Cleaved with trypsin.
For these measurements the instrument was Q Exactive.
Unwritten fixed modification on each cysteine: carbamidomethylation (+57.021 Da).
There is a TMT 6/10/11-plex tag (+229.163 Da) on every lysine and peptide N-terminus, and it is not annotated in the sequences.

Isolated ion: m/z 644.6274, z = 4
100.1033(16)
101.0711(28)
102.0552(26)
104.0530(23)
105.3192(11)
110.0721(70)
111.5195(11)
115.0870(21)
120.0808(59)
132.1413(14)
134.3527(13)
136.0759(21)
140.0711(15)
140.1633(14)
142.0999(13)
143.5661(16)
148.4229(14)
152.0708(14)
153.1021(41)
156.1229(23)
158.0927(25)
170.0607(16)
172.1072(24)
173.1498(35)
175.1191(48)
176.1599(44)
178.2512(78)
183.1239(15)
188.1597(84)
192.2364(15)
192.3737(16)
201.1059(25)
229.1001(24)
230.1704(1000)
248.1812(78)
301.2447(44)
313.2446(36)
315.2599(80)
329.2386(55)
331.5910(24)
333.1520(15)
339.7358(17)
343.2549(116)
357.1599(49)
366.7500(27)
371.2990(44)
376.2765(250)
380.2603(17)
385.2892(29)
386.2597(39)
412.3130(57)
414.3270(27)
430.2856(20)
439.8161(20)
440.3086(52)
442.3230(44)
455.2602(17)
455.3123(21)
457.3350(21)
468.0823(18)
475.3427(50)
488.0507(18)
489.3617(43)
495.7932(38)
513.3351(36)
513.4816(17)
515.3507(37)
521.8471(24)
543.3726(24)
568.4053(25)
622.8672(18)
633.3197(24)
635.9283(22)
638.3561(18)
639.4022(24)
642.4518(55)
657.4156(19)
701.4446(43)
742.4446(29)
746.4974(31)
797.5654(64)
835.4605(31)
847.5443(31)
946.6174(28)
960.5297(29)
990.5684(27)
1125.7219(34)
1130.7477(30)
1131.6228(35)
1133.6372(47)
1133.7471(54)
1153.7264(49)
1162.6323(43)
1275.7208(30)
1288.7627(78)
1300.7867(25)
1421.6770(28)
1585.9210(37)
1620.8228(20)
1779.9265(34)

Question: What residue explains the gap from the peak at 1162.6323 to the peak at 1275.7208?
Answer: A residue mass of 113.0841, that of leucine or isoleucine (L/I), matches the observed gap of 113.0885.

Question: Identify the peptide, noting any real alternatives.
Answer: PIKPMQFLGDEETVRK
P(correct): 99%

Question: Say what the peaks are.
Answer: 376.2765 -> y1 | 366.7500 -> y4^2 | 990.5684 -> y6 | 495.7932 -> y6^2 | 1162.6323 -> y8 | 1275.7208 -> y9 | 638.3561 -> y9^2 | 440.3086 -> b2 | 797.5654 -> b3 | 513.3351 -> b5^2 | 1153.7264 -> b6 | 1300.7867 -> b7 | 1585.9210 -> b10 | 515.3507 -> y2-NH3 | 412.3130 -> a2 | 1125.7219 -> a6 | 101.0711 -> imm. Q | 102.0552 -> imm. E | 104.0530 -> imm. M | 120.0808 -> imm. F | 230.1704 -> whole tag

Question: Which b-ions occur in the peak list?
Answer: b2, b3, b5, b6, b7 and b10.

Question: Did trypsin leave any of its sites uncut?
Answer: 1 missed: after R15.